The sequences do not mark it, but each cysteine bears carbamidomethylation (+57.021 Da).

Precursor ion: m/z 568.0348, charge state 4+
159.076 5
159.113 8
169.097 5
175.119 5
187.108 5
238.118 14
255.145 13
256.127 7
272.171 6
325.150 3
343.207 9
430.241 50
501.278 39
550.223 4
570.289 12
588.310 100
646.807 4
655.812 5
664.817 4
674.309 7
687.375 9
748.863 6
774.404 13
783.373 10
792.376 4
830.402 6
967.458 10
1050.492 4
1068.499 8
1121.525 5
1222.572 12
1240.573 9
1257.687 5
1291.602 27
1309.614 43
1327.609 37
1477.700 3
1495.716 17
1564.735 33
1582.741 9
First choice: KGASSGAN(deam)GVHTATSPASVSASAPR
Confidence: 85%
Formula: C92H153N31O36
Bond coverage: 14 of 24
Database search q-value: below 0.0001
Protein: Uncharacterized protein (SMACR_00073, A0A8S8ZF66)
Residues: 231-255
Species: Sordaria macrospora
Order taken from the database: K1-N8, G9-V10, A13-T14, P16-A17
Ions assigned: y1 (175.119), y2 (272.171), y3 (343.207), y4 (430.241), y5 (501.278), y6 (588.310), y7 (687.375), y8 (774.404), b8 (674.309), b10 (830.402), b11 (967.458), b12 (1068.499), b14 (1240.573), b15 (1327.609), b17 (1495.716), b18 (1582.741), y2-NH3 (255.145), y6-H2O (570.289), b2-NH3 (169.097), b12-H2O (1050.492), b13-H2O (1121.525), b14-H2O (1222.572), b15-H2O (1309.614), b15-NH3²⁺ (655.812), b17-H2O (1477.700), b18-H2O (1564.735), b18-NH3²⁺ (783.373), internal-AS (159.076), internal-SV-CO (159.113), internal-SV (187.108), internal-SPA-H2O (238.118), internal-SPA (256.127)

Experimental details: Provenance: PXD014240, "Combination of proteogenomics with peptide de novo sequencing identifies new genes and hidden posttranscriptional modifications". Material from Sordaria macrospora was analysed. Sample details: strain: R19027 (wild type); genotype: wild type; genome: PRJNA391581; material: mycelium; time: 7 days; medium: BMM liquid medium; method: trypsin digestion, pH 8. The protease here was trypsin.